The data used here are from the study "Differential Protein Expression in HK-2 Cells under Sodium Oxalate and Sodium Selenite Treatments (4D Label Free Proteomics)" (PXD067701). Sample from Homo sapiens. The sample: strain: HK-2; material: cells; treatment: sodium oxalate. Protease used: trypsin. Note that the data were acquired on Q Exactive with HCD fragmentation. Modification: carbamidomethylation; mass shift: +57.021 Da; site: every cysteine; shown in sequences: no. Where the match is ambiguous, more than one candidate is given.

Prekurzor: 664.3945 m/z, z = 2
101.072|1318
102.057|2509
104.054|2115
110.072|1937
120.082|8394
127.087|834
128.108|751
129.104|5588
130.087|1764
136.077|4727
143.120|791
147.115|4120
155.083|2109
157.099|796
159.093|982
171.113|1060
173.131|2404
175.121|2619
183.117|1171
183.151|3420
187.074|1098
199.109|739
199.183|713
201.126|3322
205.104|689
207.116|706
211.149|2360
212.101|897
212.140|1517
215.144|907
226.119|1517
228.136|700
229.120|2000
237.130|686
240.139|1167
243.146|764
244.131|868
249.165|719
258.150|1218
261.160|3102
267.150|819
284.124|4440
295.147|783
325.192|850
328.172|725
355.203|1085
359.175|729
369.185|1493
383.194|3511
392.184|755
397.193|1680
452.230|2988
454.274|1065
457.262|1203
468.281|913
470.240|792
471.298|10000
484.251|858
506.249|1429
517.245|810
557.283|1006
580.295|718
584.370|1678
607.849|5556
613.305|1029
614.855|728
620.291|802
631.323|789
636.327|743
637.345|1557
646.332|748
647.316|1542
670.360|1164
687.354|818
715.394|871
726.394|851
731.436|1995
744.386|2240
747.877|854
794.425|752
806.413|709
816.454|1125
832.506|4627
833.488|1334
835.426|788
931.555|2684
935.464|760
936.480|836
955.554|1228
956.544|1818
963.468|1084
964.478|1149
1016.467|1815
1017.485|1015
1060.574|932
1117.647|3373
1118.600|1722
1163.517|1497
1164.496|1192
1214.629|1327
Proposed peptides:
1) LPGEVTFLPLNK [99%]
Modified residues: none | Chemical formula: C63H102N14O17 | Calculated monoisotopic mass: 1326.7547 Da | Precursor mass error: +14.8 ppm | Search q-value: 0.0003 | Taxon: Homo sapiens | Observed mass: 1326.774 Da | Peptide ends: one end was not made by the enzyme | Order not shown by the fragments: G3-E4, P9-L10
Peak annotations: 102.057: imm E, 120.082: imm F, 129.104: y1-H2O, 130.087: y1-NH3, 147.115: y1, 183.151: a2, 211.149: b2, 243.146: y2-H2O, 244.131: y2-NH3, 261.160: y2, 325.192: int(PLN), 383.194: int(PGEV), 454.274: y4-NH3, 471.298: y4, 584.370: y5, 607.849: y11 2+, 726.394: b7-H2O, 731.436: y6, 744.386: b7, 832.506: y7, 931.555: y8, 1117.647: y10